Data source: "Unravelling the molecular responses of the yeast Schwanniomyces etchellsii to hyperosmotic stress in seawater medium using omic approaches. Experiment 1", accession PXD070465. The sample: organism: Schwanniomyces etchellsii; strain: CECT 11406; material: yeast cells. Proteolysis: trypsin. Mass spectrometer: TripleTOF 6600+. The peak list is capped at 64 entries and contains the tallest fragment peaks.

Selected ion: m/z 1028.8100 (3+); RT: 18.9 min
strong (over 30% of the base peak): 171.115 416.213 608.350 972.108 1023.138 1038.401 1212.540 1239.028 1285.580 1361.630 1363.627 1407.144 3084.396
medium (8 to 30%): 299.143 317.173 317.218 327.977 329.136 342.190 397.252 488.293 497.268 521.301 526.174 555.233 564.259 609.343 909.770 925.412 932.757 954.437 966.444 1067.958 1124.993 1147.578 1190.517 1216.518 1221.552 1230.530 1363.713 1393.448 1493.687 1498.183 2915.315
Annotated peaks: y5 = 608.350, y23^2 = 1363.627, y25^3 = 972.108, y21^2 = 1285.580, b2 = 171.115, b5 = 416.213, precursor-NH3^3 = 1023.138, y20-NH3^2 = 1212.540, b22^2 = 1239.028, y11 = 1361.630, y24^2 = 1407.144, y3 = 397.252, b6-H2O = 497.268, b20^2 = 1124.993, b22-NH3^2 = 1230.530
First choice: VATSGVENDTQIHSHFC(+57.02)YSDLDPNHIK
Reliability: 90%
PTMs: carbamidomethylation on C17
Share of listed intensity explained: 53%
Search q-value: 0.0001
Measured neutral mass: 3083.408 Da